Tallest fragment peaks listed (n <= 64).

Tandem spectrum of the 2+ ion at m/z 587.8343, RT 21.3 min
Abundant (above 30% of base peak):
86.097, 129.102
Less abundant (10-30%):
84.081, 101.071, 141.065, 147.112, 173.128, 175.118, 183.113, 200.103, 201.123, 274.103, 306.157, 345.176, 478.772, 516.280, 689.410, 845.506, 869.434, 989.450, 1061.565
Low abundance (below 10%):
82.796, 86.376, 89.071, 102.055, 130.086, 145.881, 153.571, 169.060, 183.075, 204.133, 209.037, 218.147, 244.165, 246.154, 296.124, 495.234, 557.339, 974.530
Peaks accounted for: 147.112 y1+; 689.410 y6+; 845.506 y8+; 201.123 b2+; 129.102 y1-H2O+; 130.086 y1-NH3+; 478.772 y9-H2O++; 183.113 b2-H2O+; 173.128 a2+; 274.103 internal SEG; 84.081 imm. K-NH3; 86.097 imm. L/I; 102.055 imm. E
Sequence: ISEGVAETIKK (99%)
Modified residues: none | Monoisotopic mass: 1173.6605 Da | Intensity explained: 52% | Cleavages seen: 4 of 10 | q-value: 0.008 | Source protein: Phosphate acyltransferase (plsX, A0A0K2G901) | Organism: Nitrospira moscoviensis | Measured neutral mass: 1173.654 Da

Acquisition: Sample: Nitrospira moscoviensis. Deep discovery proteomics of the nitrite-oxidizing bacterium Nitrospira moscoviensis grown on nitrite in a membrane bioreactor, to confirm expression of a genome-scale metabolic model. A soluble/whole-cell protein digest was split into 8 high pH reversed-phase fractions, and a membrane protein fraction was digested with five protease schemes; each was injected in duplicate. Recorded for this sample: run type: fraction series; strain: M-1; genome: NZ_CP011801.1; material: cells; medium: NOB mineral salts medium with nitrite; setting: membrane bioreactor, steady state; extract: soluble protein fraction, high pH reversed-phase fractionated; fraction: high pH fraction 2. The digestion used trypsin. Acquisition instrument: Q Exactive.